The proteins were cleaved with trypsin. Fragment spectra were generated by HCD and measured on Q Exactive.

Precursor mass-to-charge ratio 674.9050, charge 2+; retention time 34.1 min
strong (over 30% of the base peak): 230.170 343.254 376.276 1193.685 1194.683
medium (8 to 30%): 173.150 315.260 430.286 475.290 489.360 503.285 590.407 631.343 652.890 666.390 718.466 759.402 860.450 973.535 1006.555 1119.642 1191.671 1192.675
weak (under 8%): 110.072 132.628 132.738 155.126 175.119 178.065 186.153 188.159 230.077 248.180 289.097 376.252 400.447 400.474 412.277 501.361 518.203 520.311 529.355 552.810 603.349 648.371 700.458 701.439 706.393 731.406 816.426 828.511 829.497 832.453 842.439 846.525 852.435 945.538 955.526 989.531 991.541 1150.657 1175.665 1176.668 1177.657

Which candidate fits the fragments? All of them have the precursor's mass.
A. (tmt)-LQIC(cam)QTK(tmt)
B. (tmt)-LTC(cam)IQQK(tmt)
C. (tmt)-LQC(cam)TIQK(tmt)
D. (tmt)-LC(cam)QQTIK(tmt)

The answer is (tmt)-LC(cam)QQTIK(tmt), option D. Totals of matched b and y ions: 4 for A, 4 for B, 6 for C and 12 for D.

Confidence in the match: 99%
Ion assignments: 376.276 is y1 +K(tmt), 489.360 is y2 +I, 590.407 is y3 +T, 718.466 is y4 +Q, 846.525 is y5 +Q, 1006.555 is y6 +C(cam), 343.254 is b1 +(tmt)-L, 503.285 is b2 +C(cam), 631.343 is b3 +Q, 759.402 is b4 +Q, 860.450 is b5 +T, 973.535 is b6 +I, 700.458 is y4-H2O, 701.439 is y4-NH3, 828.511 is y5-H2O, 829.497 is y5-NH3, 989.531 is y6-NH3, 842.439 is b5-H2O, 955.526 is b6-H2O, 315.260 is a1, 475.290 is a2, 603.349 is a3, 731.406 is a4, 832.453 is a5, 945.538 is a6, 666.390 is prec-NH3²⁺, 289.097 is internal C(cam)Q, 518.203 is internal C(cam)QQT, 230.170 is cleaved tag